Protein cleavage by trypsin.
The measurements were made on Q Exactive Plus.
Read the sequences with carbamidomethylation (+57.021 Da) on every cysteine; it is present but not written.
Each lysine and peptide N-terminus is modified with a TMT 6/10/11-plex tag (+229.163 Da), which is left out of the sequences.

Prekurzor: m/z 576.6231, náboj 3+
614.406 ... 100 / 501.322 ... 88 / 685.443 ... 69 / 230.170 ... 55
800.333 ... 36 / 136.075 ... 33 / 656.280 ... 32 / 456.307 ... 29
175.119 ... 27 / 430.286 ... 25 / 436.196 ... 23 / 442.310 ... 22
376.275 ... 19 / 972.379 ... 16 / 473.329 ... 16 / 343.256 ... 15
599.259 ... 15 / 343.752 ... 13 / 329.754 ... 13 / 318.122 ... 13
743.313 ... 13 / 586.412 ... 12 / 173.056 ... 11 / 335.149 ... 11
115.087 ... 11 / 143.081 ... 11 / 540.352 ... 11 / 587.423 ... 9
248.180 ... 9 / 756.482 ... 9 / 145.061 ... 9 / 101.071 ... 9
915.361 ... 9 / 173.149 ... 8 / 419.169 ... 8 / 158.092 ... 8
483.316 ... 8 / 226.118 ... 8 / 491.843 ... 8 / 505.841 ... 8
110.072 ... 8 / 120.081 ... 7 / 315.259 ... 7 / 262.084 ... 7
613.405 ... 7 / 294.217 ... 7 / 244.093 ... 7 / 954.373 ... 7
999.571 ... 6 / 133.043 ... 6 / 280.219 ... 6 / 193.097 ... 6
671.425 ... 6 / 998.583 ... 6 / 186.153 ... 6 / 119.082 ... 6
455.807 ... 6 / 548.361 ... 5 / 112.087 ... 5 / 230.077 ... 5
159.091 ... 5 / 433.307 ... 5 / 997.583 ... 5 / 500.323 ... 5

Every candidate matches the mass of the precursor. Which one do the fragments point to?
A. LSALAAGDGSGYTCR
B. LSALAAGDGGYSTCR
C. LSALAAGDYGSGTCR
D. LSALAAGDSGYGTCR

(A)

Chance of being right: 0.99
Annotated peaks: Imm-R-NH3 (112.087), int. AA-CO (115.087), Imm-C(cam) (133.043), Imm-Y (136.075), int. AA (143.081), int. GS (145.061), y1-NH3+ (158.092), int. GD (173.056), y1+ (175.119), int. GDG (230.077), intact tag (230.170), int. AGD (244.093), int. TC (262.084), a1+ (315.259), y2-NH3+ (318.122), y2+ (335.149), b1+ (343.256), y3-NH3+ (419.169), b2+ (430.286), y3+ (436.196), a3+ (473.329), b3-H2O+ (483.316), b3+ (501.322), a4+ (586.412), y4+ (599.259), b4+ (614.406), y5+ (656.280), b5+ (685.443), y6+ (743.313), b6+ (756.482), y7+ (800.333), y8+ (915.361), y9-H2O+ (954.373), y9+ (972.379)